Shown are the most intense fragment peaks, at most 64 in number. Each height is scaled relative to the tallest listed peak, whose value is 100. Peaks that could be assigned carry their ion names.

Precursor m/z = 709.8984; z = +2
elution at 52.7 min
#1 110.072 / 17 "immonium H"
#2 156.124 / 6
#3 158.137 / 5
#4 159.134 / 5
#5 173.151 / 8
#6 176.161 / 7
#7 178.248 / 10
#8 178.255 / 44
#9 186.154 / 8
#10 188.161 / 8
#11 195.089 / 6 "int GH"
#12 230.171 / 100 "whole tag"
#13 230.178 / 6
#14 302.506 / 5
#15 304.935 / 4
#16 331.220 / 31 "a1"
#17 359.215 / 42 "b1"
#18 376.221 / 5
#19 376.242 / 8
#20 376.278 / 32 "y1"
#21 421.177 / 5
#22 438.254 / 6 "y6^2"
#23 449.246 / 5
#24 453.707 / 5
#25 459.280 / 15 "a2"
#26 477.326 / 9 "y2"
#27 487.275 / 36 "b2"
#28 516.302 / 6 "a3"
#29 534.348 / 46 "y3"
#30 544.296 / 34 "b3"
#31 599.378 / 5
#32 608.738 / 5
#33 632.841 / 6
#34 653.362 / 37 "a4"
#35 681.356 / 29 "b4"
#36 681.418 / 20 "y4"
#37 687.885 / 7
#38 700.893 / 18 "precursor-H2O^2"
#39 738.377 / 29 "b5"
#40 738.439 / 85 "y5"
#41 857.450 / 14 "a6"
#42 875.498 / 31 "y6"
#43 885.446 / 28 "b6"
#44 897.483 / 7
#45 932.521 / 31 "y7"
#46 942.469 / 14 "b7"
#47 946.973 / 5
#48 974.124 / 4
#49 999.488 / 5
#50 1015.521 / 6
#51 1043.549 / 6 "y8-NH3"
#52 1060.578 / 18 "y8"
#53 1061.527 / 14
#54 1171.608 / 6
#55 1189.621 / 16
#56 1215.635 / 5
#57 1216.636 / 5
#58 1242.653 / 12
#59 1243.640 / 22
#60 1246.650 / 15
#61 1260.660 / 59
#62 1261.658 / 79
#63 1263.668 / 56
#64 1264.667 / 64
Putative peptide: (tmt)-EQGHGFGTK(tmt)
Confidence in the match: 0.99
Modifications: a TMT 6/10/11-plex tag on the N-terminus and a TMT 6/10/11-plex tag on K9
Calculated monoisotopic mass: 1417.7720 Da
Error: +7.2 ppm
Matched intensity: 58%
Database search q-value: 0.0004
Organism: Desulfitobacterium hafniense
Order taken from the database: none

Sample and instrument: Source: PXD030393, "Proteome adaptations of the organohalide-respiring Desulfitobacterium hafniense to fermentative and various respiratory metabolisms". Sample source (organism): Desulfitobacterium hafniense DCB-2. Sample conditions: strain: DCB-2; material: cells; extract: OFF-Gel peptide fraction; fraction: 09. Enzyme used for proteolysis: trypsin. The instrument in this experiment was Orbitrap Fusion Lumos; ions were fragmented by HCD.